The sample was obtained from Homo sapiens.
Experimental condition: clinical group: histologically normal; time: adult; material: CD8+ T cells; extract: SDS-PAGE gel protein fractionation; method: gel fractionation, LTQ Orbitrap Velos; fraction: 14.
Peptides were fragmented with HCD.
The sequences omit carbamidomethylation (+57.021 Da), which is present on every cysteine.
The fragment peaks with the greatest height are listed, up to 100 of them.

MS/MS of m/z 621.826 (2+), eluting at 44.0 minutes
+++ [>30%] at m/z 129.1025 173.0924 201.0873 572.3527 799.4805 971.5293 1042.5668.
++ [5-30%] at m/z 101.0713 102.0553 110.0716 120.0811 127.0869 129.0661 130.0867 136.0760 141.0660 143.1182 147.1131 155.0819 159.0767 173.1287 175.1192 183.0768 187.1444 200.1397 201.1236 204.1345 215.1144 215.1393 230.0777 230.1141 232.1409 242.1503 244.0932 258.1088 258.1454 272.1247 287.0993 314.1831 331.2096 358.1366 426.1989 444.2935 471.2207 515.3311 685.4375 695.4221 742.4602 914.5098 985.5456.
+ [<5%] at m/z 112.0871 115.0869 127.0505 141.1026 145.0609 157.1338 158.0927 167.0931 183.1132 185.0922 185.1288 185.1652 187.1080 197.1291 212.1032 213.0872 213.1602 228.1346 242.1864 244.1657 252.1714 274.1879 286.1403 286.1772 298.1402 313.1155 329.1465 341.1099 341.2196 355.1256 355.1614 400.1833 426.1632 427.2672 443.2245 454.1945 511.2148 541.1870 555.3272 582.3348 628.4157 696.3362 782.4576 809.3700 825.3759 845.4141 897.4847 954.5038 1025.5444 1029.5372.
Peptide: AEAGDNLGALVRG (0.99)
Modifications: none
Explained intensity: 62%
Protein: Elongation factor Tu, mitochondrial (TUFM, P49411)
Taxon: Homo sapiens
Order not shown by the fragments: A1-E2, R12-G13
Peak assignments: y2 at 232.1409; y3 at 331.2096; y4 at 444.2935; y5 at 515.3311; y6 at 572.3527; y7 at 685.4375; y8 at 799.4805; y9 at 914.5098; y10 at 971.5293; y11 at 1042.5668; b2 at 201.0873; b3 at 272.1247; b4 at 329.1465; y2-NH3 at 215.1144; y3-NH3 at 314.1831; y4-NH3 at 427.2672; y6-NH3 at 555.3272; y8-NH3 at 782.4576; y9-NH3 at 897.4847; y10-NH3 at 954.5038; y11-NH3 at 1025.5444; b2-H2O at 183.0768; b5-H2O at 426.1632; b6-NH3 at 541.1870; a2 at 173.0924; internal AG-CO at 101.0713; internal AG at 129.0661; internal AL-CO at 157.1338; internal AL at 185.1288; internal LV-CO at 185.1652; internal NL-CO at 200.1397; internal LV at 213.1602; internal NL at 228.1346; internal DN at 230.0777; internal LGA at 242.1503; internal AGD at 244.0932; internal EAG at 258.1088; internal GDN at 287.0993; internal GALV at 341.2196; internal AGDN at 358.1366; internal GDNL at 400.1833; Imm-E at 102.0553; Imm-R-NH3 at 112.0871